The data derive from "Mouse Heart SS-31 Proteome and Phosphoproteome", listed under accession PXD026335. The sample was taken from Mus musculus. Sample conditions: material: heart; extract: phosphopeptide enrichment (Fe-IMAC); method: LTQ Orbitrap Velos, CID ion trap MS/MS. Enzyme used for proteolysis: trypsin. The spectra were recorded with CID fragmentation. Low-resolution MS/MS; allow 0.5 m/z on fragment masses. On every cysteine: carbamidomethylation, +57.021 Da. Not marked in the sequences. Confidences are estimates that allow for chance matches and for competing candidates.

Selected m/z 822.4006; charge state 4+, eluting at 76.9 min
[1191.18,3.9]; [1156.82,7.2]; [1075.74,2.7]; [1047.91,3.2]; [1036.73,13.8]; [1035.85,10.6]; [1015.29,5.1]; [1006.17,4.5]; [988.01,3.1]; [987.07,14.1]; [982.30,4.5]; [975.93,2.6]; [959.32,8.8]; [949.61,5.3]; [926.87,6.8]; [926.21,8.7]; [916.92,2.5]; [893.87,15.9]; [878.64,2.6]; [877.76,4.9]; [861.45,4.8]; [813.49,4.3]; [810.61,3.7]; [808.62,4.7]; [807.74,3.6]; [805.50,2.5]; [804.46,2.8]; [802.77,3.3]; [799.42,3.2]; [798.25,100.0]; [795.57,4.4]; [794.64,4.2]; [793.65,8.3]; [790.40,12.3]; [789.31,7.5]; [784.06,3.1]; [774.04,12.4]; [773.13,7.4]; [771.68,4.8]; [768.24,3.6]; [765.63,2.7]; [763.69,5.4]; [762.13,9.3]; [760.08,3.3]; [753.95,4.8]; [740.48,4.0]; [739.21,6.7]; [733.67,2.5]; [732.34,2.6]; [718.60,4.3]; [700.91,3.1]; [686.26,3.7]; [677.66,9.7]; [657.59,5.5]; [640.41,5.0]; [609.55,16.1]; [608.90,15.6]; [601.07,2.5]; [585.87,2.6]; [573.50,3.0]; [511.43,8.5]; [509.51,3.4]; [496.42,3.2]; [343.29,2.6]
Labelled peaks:
y3: 343.29
y5: 511.43
b12++: 608.90
y6: 640.41
b19+++: 677.66
y8-H2O: 790.40
precursor-H3PO4++++: 798.25
b8-NH3: 861.45
b25+++ or b26-H3PO4+++: 926.21
b18++: 959.32
y18-H3PO4++: 987.07
y18++: 1035.85
b22-H3PO4++: 1191.18
Proposed sequence: RRGPARPSLPGAPPDEVYLS(ph)DS(ph)PAEPAPVK [good]; or RRGPARPSLPGAPPDEVY(ph)LSDS(ph)PAEPAPVK [speculative]
Mods: phosphorylation on S20 and phosphorylation on S22 | Elemental formula: C138H222N40O49P2 | Error: +4.5 ppm | Explained intensity: 44% | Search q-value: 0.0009 | Source protein: Synaptopodin 2-like protein (Synpo2l, Q8BWB1) | Location: 156-185